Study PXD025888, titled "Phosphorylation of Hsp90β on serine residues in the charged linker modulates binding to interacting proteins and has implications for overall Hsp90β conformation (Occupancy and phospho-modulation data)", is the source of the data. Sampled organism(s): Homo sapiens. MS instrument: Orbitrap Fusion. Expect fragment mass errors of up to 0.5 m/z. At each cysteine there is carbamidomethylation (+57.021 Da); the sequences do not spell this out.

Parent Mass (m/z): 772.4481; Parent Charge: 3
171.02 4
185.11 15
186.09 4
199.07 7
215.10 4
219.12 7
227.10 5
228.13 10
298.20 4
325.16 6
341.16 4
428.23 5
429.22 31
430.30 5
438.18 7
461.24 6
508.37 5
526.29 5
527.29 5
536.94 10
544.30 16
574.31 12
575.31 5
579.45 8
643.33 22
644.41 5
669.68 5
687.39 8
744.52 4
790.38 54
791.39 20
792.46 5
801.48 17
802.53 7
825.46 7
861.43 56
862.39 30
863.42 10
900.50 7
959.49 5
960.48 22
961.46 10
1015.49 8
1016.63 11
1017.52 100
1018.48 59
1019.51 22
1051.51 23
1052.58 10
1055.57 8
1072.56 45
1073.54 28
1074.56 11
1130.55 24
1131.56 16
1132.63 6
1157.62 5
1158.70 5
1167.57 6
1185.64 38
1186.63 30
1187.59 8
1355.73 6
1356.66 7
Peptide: K[+8.0142]PNLILNVDGLIGVAFVDMLR[+10.0083]
Confidence: very high, 99%
Modifications: a heavy SILAC label on K1 and a heavy SILAC label on R21; Elemental formula: C93[13C]12H177N21[15N]6O28S; Theoretical neutral mass: 2314.3202 Da; Precursor error: +1.0 ppm; Matched intensity: 77%; Species: Homo sapiens; Observed mass: 2314.322 Da
Annotated peaks: y(1) 185.11, y(3)++ 215.10, y(2) 298.20, y(3) 429.22, y(3) M+1 430.30, b(4) 461.24, b(9)++ 508.37, y(4)-H2O 526.29, y(4)-NH3 527.29, b(10)++ 536.94, y(4) 544.30, b(5) 574.31, b(5) M+1 575.31, y(5) 643.33, y(5) M+1 644.41, b(6) 687.39, y(6) 790.38, y(6) M+1 791.39, b(7) 801.48, b(7) M+1 802.53, y(7) 861.43, y(7) M+1 862.39, b(8) 900.50, y(8) 960.48, y(8) M+1 961.46, b(9) 1015.49, y(9) 1017.52, y(9) M+1 1018.48, b(10)-NH3 1055.57, b(10) 1072.56, b(10) M+1 1073.54, y(10) 1130.55, y(10) M+1 1131.56, b(11) 1185.64, b(11) M+1 1186.63, b(13) 1355.73